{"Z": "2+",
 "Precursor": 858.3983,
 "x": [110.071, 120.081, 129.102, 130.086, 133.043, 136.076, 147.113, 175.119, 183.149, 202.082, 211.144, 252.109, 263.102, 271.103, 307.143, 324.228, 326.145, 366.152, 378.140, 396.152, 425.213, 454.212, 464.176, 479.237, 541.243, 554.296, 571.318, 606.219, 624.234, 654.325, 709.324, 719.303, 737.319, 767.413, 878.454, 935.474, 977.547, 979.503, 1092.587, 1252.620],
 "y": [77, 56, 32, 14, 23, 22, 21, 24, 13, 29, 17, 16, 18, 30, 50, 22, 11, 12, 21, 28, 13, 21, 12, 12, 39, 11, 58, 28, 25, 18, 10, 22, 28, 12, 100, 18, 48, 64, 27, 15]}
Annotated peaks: 878.454 (y8), 979.503 (y9), 120.081 (imm. F), 1092.587 (y10), 175.119 (y1), 133.043 (imm. C(cam)), 263.102 (b2), 1252.620 (y11), 464.176 (b4)
Rank 1: FDSNC[Carbamidomethyl]ITPGTVFMAR, 90%
Calculated mass: 1714.7807 Da | Share of listed intensity explained: 30%

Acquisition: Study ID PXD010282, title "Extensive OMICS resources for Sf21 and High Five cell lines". Organisms in this study: Spodoptera frugiperda and Trichoplusia ni. The sample: strain: Sf21; material: cells; extract: tryptic peptides, high pH reversed-phase prefractionated; method: MaxQuant Andromeda peak list, HCD FTMS. The protease used was trypsin. Note that fragments of known charge are reported as if singly charged.